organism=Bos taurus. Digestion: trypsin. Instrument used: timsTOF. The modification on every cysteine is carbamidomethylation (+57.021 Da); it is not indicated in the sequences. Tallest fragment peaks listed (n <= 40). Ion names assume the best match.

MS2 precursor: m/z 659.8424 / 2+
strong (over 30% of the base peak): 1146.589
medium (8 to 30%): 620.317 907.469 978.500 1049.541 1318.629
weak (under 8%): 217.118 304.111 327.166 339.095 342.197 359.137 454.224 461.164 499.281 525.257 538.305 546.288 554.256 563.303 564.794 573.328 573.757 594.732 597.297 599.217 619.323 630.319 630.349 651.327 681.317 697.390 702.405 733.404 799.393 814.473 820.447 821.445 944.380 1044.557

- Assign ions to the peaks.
  y5+: 563.303
y6+ +G: 620.317
y7+ +L: 733.404
y8+ +S: 820.447
y9+ +S: 907.469
y10+ +A: 978.500
y11+ +A: 1049.541
y12+ +P: 1146.589
y2-NH3+: 217.118
y12-H2O++: 564.794
parent-NH3++: 651.327
internal SES: 304.111
internal PAAS: 327.166

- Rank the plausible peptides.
  TAPAASSLGLSESK - 99%
Likely co-fragmented peptide: QM[Oxidation]TEALGPSTIR/2 at m/z 660.33, with y5+ 573.328, y6+ 630.349, y8+ 814.473, y10+ 1044.557